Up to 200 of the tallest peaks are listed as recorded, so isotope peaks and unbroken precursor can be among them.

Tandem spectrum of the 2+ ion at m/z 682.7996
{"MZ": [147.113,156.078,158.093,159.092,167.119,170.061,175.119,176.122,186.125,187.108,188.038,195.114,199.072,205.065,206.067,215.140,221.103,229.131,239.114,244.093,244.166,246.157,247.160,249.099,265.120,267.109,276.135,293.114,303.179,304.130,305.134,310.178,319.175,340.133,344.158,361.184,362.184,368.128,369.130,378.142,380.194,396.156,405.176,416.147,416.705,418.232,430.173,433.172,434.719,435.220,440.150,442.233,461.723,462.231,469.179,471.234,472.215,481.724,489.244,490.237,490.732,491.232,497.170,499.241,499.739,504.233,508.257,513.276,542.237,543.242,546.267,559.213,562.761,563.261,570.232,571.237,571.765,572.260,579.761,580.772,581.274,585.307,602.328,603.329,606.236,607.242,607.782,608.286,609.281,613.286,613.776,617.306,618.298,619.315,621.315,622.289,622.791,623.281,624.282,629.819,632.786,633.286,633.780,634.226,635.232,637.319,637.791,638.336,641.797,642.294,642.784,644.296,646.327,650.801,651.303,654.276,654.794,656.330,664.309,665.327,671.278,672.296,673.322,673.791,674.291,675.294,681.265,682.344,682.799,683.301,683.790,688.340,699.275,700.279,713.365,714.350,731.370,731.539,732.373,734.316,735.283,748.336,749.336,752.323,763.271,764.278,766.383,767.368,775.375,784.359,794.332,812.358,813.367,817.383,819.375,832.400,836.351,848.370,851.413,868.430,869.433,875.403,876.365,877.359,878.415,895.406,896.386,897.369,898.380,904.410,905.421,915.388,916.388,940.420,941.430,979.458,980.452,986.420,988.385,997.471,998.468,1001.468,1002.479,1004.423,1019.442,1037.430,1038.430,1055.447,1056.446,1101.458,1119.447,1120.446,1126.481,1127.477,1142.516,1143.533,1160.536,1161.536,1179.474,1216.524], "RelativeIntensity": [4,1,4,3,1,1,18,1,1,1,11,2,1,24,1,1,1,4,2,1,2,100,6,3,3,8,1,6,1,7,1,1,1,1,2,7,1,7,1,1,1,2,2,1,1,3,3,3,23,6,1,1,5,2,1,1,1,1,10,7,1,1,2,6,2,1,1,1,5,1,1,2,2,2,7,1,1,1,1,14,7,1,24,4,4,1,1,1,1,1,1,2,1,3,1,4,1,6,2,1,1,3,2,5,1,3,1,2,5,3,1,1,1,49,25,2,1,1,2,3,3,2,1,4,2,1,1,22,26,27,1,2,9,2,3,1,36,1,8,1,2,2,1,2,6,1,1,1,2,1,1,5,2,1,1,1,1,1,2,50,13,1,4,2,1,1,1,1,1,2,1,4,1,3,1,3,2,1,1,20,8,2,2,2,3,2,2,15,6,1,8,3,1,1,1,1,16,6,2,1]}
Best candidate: GM(ox)YEHELQDAR, probability 0.99
PTMs: oxidation on M2 | Formula: C56H85N17O21S | Monoisotopic mass: 1363.5827 Da | Precursor mass error: +1.5 ppm | Bond coverage: 9 of 10 | Source protein: Lamin Dm0 (101743323, A0A8R1WPW6) | Location: 108-118 | Taxon: Bombyx mori
Ions assigned: y1-NH3 = 158.093; y1 = 175.119; y1 iso1 = 176.122; b2 = 205.065; b2 iso1 = 206.067; y2-NH3 = 229.131; internal EH-CO = 239.114; internal QD = 244.093; y2 = 246.157; y2 iso1 = 247.160; internal EH-H2O = 249.099; internal YE-CO = 265.120; internal EH = 267.109; internal YE = 293.114; b3-CH4SO = 304.130; b3-CH4SO iso1 = 305.134; a3 = 340.133; y3-NH3 = 344.158; y3 = 361.184; internal HEL-H2O = 362.184; b3 = 368.128; b3 iso1 = 369.130; internal HEL = 380.194; internal YEH = 430.173; b4-CH4SO = 433.172; y7++ = 434.719; y7++ iso1 = 435.220; internal M(ox)YE = 440.150; a4 = 469.179; y4-H2O = 471.234; y4-NH3 = 472.215; y4 = 489.244; y8-H2O++ = 490.237; y8-NH3++ = 490.732; y8-NH3++ iso1 = 491.232; b4 = 497.170; y8++ = 499.241; y8++ iso1 = 499.739; internal HELQ = 508.257; internal YEHE = 559.213; b5-CH4SO = 570.232; b5-CH4SO iso1 = 571.237; y9-H2O++ = 571.765; y9-NH3++ = 572.260; y9++ = 580.772; y9++ iso1 = 581.274; y5 = 602.328; y5 iso1 = 603.329; a5 = 606.236; a5 iso1 = 607.242; b5 = 634.226; b5 iso1 = 635.232; precursor-CH4SO++ = 650.801; precursor-CH4SO++ iso1 = 651.303; precursor-H2O++ = 673.791; precursor-H2O++ iso1 = 674.291; precursor++ = 682.799; precursor++ iso1 = 683.301; b6-CH4SO = 699.275; b6-CH4SO iso1 = 700.279; y6-H2O = 713.365; y6-NH3 = 714.350; y6 = 731.370; y6 iso1 = 732.373; a6 = 735.283; b6 = 763.271; b6 iso1 = 764.278; b7-CH4SO = 812.358; b7-CH4SO iso1 = 813.367; y7 = 868.430; y7 iso1 = 869.433; b7 = 876.365; b8-CH4SO = 940.420; b8-CH4SO iso1 = 941.430; y8-H2O = 979.458; y8-H2O iso1 = 980.452; y8 = 997.471; y8 iso1 = 998.468; b8 = 1004.423; b9-CH4SO = 1055.447; b9-CH4SO iso1 = 1056.446; b9 = 1119.447; b9 iso1 = 1120.446; b10-CH4SO = 1126.481; b10-CH4SO iso1 = 1127.477; y9-H2O = 1142.516; y9 = 1160.536; y9 iso1 = 1161.536

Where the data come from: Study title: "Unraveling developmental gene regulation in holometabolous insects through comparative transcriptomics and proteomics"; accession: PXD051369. The sample originates from Bombyx mori. Conditions of this sample: material: whole animal; time: pupa, day 3 post-pupation; stage: pupa. Digestion enzyme: trypsin. How were the spectra acquired? On Orbitrap Exploris 480, using HCD.